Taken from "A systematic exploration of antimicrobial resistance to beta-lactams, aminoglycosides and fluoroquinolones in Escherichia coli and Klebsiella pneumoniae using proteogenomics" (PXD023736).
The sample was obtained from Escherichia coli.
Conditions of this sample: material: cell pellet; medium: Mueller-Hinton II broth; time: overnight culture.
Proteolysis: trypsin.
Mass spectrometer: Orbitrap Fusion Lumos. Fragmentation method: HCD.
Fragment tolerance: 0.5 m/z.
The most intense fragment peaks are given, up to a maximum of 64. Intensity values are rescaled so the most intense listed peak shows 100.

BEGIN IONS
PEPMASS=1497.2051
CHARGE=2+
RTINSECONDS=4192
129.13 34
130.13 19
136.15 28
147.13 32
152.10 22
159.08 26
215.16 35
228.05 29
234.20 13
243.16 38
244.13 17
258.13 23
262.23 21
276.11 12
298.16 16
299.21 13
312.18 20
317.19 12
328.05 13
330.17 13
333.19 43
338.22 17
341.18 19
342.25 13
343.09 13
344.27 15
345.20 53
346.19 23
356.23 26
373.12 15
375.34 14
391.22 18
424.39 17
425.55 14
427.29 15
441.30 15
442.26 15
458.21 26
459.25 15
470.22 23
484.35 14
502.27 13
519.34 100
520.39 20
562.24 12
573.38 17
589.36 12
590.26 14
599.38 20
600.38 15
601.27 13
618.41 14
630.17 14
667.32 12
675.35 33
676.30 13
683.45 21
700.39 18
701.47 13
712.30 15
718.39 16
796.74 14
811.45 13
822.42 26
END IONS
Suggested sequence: ELLNFTLLSDEDHQVC[+57.0215]EQFGVWGEK (90%)
Mods: carbamidomethylation on C16
Precursor mass error: +1.5 ppm
Intensity explained: 45%
Bonds covered: 11 of 24
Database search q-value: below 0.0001
Protein: Putative peroxiredoxin bcp (bcp, P0AE54)
Location: 85-109
Residues whose order the peaks leave open: E1-L2, F5-T6, L7-Q18
Peak annotations:
ion	m/z
y4	519.34
y3	333.19
b2	243.16
a2	215.16
y1-H2O	129.13
y6	675.35
y1	147.13
b3	356.23
y7	822.42
imm(W)	159.08
y2-H2O	258.13
b4	470.22
b5-H2O	599.38
y4 iso1	520.39
b6-H2O	700.39
b3-H2O	338.22
b6	718.39
y5	618.41
y6 iso1	676.30
y4-NH3	502.27
a5	589.36
y2	276.11